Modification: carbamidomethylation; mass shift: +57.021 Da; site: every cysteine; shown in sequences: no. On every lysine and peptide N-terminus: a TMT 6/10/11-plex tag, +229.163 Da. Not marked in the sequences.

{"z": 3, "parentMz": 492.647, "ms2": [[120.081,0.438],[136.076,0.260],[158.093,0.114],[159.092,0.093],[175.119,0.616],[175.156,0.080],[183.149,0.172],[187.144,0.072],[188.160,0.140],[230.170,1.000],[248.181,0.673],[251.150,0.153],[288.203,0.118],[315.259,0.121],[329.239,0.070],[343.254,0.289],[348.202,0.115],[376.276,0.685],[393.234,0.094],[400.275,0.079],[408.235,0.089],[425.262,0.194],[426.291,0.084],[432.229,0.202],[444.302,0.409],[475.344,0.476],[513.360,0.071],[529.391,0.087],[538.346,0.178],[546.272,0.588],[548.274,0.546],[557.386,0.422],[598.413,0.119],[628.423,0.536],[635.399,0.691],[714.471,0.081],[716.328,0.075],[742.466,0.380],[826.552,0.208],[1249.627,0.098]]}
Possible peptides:
  ITIANVPLHLR, 99%
Matched intensity: 51%
Bonds covered: 10 of 10
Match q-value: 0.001
Precursor neutral mass: 1474.919 Da
Order not shown by the fragments: none
Ion assignments:
158.093,y1-NH3
175.119,y1
230.170,tag ion
288.203,y2
315.259,a1
343.254,b1
348.202,int PLH
408.235,y3-NH3
425.262,y3
426.291,b2-H2O
444.302,b2
529.391,a3
538.346,y4
557.386,b3
628.423,b4
635.399,y5
714.471,a5
742.466,b5

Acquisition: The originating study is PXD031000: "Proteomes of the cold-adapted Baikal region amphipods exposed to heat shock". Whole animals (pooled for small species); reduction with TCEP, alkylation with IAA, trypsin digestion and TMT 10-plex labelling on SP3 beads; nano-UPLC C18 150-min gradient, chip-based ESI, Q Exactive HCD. Sample details: organism: Eulimnogammarus verrucosus; material: whole body; mixed conditions: heat shock (24.6 °C, 24 h), control 6 °C before and after exposition, pooled reference. Proteolysis: trypsin. Instrument: Q Exactive. Processing: isotope clusters collapsed and converted to charge 1; other peaks left as measured.